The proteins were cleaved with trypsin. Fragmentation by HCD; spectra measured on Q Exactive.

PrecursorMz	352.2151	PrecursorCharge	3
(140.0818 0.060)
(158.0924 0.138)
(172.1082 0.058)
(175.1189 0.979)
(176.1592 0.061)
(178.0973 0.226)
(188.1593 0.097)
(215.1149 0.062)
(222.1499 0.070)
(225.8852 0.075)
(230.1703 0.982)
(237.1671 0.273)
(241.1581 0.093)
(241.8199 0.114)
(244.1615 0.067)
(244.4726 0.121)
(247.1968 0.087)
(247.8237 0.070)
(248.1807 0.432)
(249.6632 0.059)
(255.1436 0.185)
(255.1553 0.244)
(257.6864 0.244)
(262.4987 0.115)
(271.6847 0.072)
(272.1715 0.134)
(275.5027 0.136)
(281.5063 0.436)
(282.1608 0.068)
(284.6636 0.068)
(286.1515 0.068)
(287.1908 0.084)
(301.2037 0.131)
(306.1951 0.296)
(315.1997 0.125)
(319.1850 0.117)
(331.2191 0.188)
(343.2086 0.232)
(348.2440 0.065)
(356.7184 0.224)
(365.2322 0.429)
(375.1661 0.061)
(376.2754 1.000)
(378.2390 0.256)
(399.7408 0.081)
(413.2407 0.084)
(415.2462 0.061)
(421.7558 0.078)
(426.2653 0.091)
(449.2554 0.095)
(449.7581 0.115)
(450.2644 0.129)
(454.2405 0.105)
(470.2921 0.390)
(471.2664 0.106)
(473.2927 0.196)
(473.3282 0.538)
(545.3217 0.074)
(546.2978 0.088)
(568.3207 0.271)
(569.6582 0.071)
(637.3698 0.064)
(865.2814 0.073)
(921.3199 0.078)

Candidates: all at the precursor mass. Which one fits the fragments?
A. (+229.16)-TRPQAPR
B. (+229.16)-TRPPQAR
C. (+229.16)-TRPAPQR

A
b and y ions that find a matching peak: 10 for A, 6 for B and 6 for C.

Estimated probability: 99%
Ions assigned:
158.0924	y1-17
172.1082	y3(2+)
175.1189	y1
230.1703	whole tag
244.1615	b2(2+)
255.1436	y2-17
272.1715	y2
284.6636	y5(2+)
331.2191	b1
343.2086	y3
356.7184	b4(2+)
454.2405	y4-17
470.2921	b2-17
471.2664	y4
568.3207	y5